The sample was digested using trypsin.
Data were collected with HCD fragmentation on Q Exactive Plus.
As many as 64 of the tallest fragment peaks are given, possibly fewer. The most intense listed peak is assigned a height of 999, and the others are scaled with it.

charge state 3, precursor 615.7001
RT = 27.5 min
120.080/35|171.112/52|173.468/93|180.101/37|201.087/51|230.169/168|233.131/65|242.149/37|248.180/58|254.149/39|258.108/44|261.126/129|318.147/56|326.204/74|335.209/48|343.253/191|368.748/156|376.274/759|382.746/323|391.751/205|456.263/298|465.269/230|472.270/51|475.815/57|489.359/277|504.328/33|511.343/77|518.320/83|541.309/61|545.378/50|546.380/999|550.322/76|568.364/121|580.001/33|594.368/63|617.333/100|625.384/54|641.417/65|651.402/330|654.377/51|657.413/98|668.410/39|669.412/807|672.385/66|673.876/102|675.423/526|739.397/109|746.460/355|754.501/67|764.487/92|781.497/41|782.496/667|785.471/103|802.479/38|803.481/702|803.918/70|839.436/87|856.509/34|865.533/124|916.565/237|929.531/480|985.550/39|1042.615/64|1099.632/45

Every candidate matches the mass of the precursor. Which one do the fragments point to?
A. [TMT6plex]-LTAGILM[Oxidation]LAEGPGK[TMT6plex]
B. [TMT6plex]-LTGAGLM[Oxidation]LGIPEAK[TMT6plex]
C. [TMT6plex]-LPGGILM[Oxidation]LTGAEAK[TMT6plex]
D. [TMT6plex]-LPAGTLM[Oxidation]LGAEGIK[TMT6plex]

D ([TMT6plex]-LPAGTLM[Oxidation]LGAEGIK[TMT6plex]). Matches (b and y ions) = 2 for A, 2 for B, 2 for C and 15 for D.

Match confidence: confident, 99%
Ions assigned: 546.380 -> y3, 669.412 -> b5, 376.274 -> y1, 803.481 -> y6, 782.496 -> b6, 675.423 -> y4, 929.531 -> b7, 746.460 -> y5, 651.402 -> b5-H2O, 489.359 -> y2, 916.565 -> y7, 343.253 -> b1, 230.169 -> cleaved tag, 261.126 -> internal LM[Oxidation], 865.533 -> b7-CH4SO, 568.364 -> b4, 785.471 -> y6-H2O, 657.413 -> y4-H2O, 764.487 -> b6-H2O, 511.343 -> b3, 754.501 -> a6, 641.417 -> a5, 233.131 -> internal LM[Oxidation]-CO, 1042.615 -> b8, 594.368 -> precursor-CH4SO+++, 318.147 -> internal M[Oxidation]LG, 171.112 -> internal LG, 201.087 -> internal AE, 1099.632 -> b9, 258.108 -> internal GAE, 242.149 -> internal LGA